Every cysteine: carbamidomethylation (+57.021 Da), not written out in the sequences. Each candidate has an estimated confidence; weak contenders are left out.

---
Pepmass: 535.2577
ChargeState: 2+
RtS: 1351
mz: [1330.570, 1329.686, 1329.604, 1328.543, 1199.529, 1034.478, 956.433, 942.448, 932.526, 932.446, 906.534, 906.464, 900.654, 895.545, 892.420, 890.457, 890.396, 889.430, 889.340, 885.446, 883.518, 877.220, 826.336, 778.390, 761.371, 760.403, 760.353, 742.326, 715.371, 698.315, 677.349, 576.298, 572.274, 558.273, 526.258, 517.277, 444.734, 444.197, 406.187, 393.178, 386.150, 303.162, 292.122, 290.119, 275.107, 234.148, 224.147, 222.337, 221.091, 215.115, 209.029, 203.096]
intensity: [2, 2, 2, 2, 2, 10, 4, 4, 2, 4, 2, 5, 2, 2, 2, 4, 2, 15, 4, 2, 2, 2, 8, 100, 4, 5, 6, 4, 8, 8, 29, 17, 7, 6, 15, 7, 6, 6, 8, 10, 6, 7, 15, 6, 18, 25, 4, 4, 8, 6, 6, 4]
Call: YQTTGIGDSK
Confidence: highly likely, 90%
Alternatives: none
PTMs: none | Calculated monoisotopic mass: 1068.5088 Da | Matched intensity: 56% | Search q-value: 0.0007 | Measured neutral mass: 1068.501 Da | Order not shown by the fragments: G5-I6, G7-D8, S9-K10
Matched peaks:
  234.148 y(2)
  275.107 b(2)-NH3
  393.178 b(3)
  406.187 y(4)
  526.258 parent-H2O++
  576.298 y(6)
  677.349 y(7)
  761.371 y(8)-NH3
  778.390 y(8)
  889.430 y(9)-NH3
  906.464 y(9)

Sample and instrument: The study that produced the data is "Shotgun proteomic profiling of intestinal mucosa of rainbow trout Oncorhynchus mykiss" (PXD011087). Biological source: Oncorhynchus mykiss. Conditions of this sample: material: posterior intestinal mucosa; treatment: Yersinia ruckeri biotype 1 (CSF007-82) bath exposure; time: 3 days post exposure; extract: FASP tryptic digest. Protease for the digest: trypsin. What were the spectra measured on? TripleTOF 5600.